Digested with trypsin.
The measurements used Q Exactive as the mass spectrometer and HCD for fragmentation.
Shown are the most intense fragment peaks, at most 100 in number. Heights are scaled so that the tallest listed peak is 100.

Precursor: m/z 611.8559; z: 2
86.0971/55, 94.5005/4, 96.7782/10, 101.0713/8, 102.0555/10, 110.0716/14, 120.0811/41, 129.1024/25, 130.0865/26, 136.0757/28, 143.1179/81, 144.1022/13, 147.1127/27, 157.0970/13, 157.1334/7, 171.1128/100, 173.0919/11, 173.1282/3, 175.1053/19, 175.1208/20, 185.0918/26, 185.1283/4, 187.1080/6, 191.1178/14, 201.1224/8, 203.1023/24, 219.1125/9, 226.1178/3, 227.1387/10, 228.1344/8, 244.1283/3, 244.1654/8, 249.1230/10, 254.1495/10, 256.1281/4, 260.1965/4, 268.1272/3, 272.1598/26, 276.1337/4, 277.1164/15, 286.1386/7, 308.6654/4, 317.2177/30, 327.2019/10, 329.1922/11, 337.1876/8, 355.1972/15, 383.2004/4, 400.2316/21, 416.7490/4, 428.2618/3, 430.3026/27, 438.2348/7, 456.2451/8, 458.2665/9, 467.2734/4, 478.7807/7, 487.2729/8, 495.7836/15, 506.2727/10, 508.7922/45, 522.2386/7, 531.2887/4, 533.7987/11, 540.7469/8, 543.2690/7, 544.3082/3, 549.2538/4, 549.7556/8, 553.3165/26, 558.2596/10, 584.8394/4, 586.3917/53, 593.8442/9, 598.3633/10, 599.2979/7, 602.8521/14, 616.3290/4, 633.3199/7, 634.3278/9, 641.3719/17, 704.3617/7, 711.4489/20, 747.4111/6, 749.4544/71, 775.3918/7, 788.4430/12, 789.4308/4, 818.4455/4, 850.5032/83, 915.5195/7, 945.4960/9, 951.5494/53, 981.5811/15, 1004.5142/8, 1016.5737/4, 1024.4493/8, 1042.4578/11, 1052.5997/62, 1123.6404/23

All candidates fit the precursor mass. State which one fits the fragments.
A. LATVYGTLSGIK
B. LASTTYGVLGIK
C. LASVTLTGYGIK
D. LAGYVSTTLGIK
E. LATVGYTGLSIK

B = LASTTYGVLGIK.

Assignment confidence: confident, 99%
Peak annotations:
147.1127	y1
260.1965	y2
317.2177	y3
430.3026	y4
586.3917	y6
749.4544	y7
850.5032	y8
951.5494	y9
185.1283	b2
272.1598	b3
129.1024	y1-H2O
130.0865	y1-NH3
416.7490	y8-H2O 2+
467.2734	y9-H2O 2+
254.1495	b3-H2O
355.1972	b4-H2O
456.2451	b5-H2O
775.3918	b8-H2O
945.4960	b10-H2O
157.1334	a2
244.1654	a3
602.8521	p-H2O 2+
327.2019	GVLG internal
86.0971	immonium L/I
136.0757	immonium Y